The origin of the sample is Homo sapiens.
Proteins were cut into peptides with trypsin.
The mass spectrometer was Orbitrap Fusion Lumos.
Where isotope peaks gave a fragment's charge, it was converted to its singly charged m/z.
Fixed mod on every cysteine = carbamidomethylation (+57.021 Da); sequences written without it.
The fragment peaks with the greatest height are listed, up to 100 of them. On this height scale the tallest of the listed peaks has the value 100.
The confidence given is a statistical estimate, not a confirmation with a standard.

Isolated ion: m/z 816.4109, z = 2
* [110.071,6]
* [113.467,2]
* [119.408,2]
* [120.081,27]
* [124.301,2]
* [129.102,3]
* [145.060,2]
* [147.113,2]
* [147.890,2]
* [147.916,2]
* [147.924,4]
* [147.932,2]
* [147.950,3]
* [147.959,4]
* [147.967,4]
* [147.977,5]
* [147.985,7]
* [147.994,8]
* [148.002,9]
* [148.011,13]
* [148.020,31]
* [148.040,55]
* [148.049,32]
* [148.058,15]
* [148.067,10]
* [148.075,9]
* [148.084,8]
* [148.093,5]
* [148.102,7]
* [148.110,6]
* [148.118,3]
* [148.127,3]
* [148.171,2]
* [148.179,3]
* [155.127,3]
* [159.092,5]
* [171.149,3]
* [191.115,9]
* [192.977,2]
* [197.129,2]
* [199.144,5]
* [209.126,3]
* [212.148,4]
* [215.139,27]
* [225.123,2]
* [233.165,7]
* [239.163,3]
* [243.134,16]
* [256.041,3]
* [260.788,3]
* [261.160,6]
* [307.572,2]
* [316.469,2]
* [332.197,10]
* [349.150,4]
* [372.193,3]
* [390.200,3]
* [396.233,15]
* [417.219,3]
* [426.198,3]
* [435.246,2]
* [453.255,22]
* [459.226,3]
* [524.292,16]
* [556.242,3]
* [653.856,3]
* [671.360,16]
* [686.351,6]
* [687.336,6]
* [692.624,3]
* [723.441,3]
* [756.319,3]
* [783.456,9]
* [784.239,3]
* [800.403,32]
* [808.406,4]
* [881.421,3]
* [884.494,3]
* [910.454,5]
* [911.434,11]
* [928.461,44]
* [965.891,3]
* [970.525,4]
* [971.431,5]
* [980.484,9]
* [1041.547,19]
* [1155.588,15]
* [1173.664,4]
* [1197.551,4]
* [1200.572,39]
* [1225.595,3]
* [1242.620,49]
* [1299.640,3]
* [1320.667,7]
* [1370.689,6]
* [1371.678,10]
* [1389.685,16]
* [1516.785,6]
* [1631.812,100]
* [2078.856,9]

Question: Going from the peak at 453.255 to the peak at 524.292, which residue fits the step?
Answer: Gap 71.037: alanine (A), residue mass 71.037.

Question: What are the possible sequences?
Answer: ELFSNLQEFAGPSGK(+8), probability 99%

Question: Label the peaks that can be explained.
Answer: 155.127 = y1 | 212.148 = y2 | 396.233 = y4 | 453.255 = y5 | 524.292 = y6 | 671.360 = y7 | 800.403 = y8 | 928.461 = y9 | 1041.547 = y10 | 1155.588 = y11 | 1242.620 = y12 | 1389.685 = y13 | 243.134 = b2 | 390.200 = b3 | 435.246 = y5-H2O | 910.454 = y9-H2O | 911.434 = y9-NH3 | 1225.595 = y12-NH3 | 1371.678 = y13-H2O | 225.123 = b2-H2O | 372.193 = b3-H2O | 459.226 = b4-H2O | 686.351 = b6-H2O | 687.336 = b6-NH3 | 215.139 = a2 | 1631.812 = parent | 349.150 = int(FSN) | 120.081 = imm(F)